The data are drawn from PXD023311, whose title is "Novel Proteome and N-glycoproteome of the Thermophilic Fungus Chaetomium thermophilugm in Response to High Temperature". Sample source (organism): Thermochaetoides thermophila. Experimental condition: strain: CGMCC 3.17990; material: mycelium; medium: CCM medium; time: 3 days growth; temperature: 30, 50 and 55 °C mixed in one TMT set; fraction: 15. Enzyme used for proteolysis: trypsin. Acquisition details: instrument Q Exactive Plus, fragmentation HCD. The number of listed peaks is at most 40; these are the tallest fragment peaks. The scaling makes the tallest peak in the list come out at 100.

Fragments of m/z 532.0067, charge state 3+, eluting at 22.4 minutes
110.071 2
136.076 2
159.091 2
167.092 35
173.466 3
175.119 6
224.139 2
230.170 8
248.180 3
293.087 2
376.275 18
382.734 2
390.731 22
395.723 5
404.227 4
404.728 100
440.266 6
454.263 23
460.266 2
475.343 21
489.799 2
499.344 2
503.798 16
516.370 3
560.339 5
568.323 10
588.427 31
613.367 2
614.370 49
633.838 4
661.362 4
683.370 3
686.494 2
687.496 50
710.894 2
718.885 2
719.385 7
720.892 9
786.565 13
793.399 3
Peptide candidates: {"[TMT6plex]-VGLDH[Carbamidomethyl]VVLVK[TMT6plex]": 0.90}
Modified residues: a TMT 6/10/11-plex tag on the N-terminus, carbamidomethylation on H5 and a TMT 6/10/11-plex tag on K10; Elemental formula: C68[13C]8H130N16[15N]2O18; Calculated monoisotopic mass: 1593.0020 Da; Intensity explained: 70%; Backbone bonds with an ion: 7 of 9; Taxon: Chaetomium thermophilum; Measured neutral mass: 1592.998 Da; Order not fixed by the main ion series: V1-L3
Marked peaks:
- y1, 376.275
- y2, 475.343
- y3, 588.427
- y4, 687.496
- y5, 786.565
- b3, 499.344
- b4, 614.370
- b5^2+, 404.728
- b6^2+, 454.263
- b7^2+, 503.798
- b8^2+, 560.339
- b5-H2O^2+, 395.723
- immonium H, 110.071
- tag ion, 230.170